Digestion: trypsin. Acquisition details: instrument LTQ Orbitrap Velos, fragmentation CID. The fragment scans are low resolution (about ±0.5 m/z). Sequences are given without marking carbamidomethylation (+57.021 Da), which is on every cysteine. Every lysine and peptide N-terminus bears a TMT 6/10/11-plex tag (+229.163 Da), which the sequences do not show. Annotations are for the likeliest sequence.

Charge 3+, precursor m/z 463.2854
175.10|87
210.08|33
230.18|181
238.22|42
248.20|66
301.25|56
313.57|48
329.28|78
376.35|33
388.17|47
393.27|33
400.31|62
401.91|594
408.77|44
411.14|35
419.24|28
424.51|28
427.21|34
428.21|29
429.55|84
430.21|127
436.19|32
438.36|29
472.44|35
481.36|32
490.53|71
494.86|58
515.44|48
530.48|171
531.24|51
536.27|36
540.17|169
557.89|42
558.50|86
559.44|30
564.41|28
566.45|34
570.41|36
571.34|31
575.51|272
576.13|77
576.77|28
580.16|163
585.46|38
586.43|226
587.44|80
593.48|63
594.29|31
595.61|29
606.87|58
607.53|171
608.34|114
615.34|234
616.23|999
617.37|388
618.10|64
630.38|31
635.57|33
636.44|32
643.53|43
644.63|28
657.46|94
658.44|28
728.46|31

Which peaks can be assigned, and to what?
ion	m/z
y1	175.10
y5++	401.91
y8++	530.48
b2	400.31
b4	586.43
b5	657.46
b6	728.46
b8++	607.53
a1	301.25
b4 iso1	587.44
b5 iso1	658.44

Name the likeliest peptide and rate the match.
VAGEAAQKR (prob. 99%)

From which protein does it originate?
Uncharacterized protein (PECAL_1P06980, A0A8J2S719), residues 315 to 323.

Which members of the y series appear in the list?
y1, y5 and y8.